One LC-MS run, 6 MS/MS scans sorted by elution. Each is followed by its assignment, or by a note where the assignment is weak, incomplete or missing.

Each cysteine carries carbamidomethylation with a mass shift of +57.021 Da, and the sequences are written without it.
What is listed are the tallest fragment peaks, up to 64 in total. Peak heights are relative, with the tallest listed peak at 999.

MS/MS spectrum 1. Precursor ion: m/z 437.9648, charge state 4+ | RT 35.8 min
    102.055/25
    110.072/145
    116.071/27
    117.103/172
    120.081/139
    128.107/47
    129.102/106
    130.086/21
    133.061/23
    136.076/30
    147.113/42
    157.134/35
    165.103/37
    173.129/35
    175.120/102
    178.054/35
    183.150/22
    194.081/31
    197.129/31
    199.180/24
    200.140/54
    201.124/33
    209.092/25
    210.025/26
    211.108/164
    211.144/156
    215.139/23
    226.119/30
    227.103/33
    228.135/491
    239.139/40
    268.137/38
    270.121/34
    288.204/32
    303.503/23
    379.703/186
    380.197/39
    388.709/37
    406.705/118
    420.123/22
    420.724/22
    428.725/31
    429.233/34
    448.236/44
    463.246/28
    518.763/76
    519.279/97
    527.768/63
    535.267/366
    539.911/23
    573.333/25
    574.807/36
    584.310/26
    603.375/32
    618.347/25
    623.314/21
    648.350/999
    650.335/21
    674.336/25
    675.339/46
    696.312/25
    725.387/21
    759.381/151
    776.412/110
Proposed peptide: unknown

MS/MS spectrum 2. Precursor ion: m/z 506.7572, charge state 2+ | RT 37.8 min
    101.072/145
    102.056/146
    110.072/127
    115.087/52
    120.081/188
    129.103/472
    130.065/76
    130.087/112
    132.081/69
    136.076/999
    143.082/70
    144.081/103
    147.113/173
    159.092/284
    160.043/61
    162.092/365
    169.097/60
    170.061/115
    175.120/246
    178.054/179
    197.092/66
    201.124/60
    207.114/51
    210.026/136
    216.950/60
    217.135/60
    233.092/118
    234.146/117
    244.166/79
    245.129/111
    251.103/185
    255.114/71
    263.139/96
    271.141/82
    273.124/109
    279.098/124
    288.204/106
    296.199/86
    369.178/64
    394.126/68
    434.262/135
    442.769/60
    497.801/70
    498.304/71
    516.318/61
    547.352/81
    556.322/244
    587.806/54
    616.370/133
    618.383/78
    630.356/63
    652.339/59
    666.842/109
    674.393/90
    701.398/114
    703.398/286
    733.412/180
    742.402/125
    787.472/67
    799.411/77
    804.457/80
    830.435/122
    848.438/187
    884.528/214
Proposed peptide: YDDAISISK isolated at M+1 (99%)
Intensity explained: 35% | Backbone bonds with an ion: 7 of 8 | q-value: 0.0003 | Source protein: RsfA family transcriptional regulator (KB449_16475, A0ABT6TIN5) | Location: 61-69
Marked peaks:
147.11: y1
234.15: y2
434.26: y4
547.35: y5
618.38: y6
733.41: y7
848.44: y8
279.10: b2
394.13: b3
129.10: y1-H2O
130.09: y1-NH3
830.44: y8-H2O
251.10: a2
136.08: Imm-Y

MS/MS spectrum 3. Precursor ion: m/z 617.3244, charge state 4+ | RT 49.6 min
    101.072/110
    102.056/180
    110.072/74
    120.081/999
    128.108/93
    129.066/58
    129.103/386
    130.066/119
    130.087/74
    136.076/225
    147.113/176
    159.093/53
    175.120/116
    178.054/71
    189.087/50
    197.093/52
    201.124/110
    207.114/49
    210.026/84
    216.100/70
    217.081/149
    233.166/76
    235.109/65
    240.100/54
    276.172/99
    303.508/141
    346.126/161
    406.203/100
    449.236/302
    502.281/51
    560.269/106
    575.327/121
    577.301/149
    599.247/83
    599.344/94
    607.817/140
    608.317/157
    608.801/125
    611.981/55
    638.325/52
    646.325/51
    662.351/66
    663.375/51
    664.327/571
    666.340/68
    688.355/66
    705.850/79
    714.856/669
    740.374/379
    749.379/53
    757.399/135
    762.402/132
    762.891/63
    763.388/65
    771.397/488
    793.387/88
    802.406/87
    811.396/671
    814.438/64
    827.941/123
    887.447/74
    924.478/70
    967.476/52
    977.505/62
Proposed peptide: FKDALSGTKYTTDILFSQGSSAK isolated at M+1 (90%)
Intensity explained: 65% | Backbone bonds with an ion: 9 of 22 | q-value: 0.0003 | Source protein: Sugar ABC transporter substrate-binding protein (chvE, A0ABT6TLF7) | Location: 54-76
Marked peaks:
147.11: y1
449.24: y5
577.30: y6
664.33: y7
811.40: y8
406.20: y8^2
924.48: y9
276.17: b2
662.35: b6
714.86: b13^2
771.40: b14^2
827.94: b15^2
129.10: y1-H2O
130.09: y1-NH3
201.12: y2-NH3
560.27: y6-NH3
793.39: y8-H2O
802.41: b8-H2O
705.85: b13-H2O^2
762.89: b14-NH3^2
189.09: int. TD-CO
207.11: int. FS-CO
216.10: int. SQ
217.08: int. TD
235.11: int. FS
101.07: Imm-Q
120.08: Imm-F
136.08: Imm-Y
763.39: b14-NH3^2 iso1

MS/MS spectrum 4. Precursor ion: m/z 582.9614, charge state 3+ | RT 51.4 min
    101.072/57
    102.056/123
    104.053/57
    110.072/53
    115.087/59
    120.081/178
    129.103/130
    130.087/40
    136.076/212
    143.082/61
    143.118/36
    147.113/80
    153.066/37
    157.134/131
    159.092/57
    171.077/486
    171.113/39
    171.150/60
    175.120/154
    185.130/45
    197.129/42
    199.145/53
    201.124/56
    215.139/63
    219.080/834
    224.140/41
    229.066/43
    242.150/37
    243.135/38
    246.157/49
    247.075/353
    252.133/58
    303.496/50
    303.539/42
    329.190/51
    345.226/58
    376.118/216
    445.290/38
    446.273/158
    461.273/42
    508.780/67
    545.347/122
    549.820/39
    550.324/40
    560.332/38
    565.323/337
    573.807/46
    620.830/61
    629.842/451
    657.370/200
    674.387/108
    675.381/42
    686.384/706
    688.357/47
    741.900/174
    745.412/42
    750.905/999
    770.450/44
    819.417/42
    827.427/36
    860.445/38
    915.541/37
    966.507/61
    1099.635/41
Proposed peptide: DMEVE[+14.0157]IRDAEVTVAR (25%)
Marked peaks:
175.12: y1
246.16: y2
345.23: y3
446.27: y4
545.35: y5
674.39: y6
860.45: y8
508.78: y9^2
565.32: y10^2
686.38: y12^2
750.91: y13^2
247.08: b2
376.12: b3
741.90: y13-H2O^2
229.07: b2-H2O
219.08: a2
143.12: int. VA-CO
171.11: int. VA
201.12: int. VT
215.14: int. VE[+14.0157]-CO
243.14: int. VE[+14.0157]
102.06: Imm-E
104.05: Imm-M

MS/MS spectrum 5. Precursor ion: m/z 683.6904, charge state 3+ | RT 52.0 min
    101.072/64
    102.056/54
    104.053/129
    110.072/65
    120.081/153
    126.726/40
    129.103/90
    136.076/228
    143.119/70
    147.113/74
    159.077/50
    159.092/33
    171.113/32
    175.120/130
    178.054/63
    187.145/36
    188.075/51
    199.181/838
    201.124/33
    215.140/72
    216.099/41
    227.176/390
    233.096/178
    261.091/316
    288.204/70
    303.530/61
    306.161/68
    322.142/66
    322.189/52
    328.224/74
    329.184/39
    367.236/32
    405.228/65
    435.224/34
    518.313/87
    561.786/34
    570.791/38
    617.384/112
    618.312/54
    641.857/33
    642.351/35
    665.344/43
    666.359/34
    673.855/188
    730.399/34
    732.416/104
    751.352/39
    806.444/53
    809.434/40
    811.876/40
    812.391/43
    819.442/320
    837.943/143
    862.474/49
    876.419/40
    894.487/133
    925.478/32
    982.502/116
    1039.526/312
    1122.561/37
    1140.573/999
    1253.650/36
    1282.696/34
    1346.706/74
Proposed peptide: MEIGSAM[+15.9949]PLDKIESIEIR isolated at M+1 (80%)
Marked peaks:
175.12: y1
288.20: y2
730.40: y12^2
809.43: y14^2
837.94: y15^2
894.49: y16^2
261.09: b2
751.35: b14-NH3^2
233.10: a2
102.06: Imm-E
104.05: Imm-M

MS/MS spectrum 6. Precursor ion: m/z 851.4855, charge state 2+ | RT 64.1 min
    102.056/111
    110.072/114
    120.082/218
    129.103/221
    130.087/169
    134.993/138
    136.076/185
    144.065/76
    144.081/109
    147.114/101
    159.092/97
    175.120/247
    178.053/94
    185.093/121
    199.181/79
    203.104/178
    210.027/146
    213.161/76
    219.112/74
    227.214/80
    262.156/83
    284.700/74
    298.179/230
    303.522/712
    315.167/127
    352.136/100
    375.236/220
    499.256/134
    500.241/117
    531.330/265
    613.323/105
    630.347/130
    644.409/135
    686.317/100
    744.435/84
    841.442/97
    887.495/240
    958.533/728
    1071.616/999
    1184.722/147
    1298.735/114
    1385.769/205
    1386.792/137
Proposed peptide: TTLSNIIANELGVSIR isolated at M+1 (99%)
Intensity explained: 58% | Backbone bonds with an ion: 11 of 15 | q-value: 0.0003 | Source protein: Holliday junction branch migration complex subunit RuvB (ruvB, A0ABT6TDI2) | Location: 67-82
Marked peaks:
175.12: y1
375.24: y3
531.33: y5
644.41: y6
887.50: y8
958.53: y9
1071.62: y10
1184.72: y11
1298.74: y12
1385.77: y13
203.10: b2
630.35: b6
185.09: b2-H2O
298.18: b3-H2O
499.26: b5-H2O
500.24: b5-NH3
613.32: b6-NH3
315.17: int. LSN
102.06: Imm-E

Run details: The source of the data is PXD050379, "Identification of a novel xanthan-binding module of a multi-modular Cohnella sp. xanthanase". Organism: Cohnella sp. Sample conditions: strain: 56 VKM B-36720; genome: JAZDQE000000000; material: culture supernatant (secretome); extract: in-gel tryptic digest. The enzyme used for digestion was trypsin. Instrument = Q Exactive HF; fragmentation = HCD.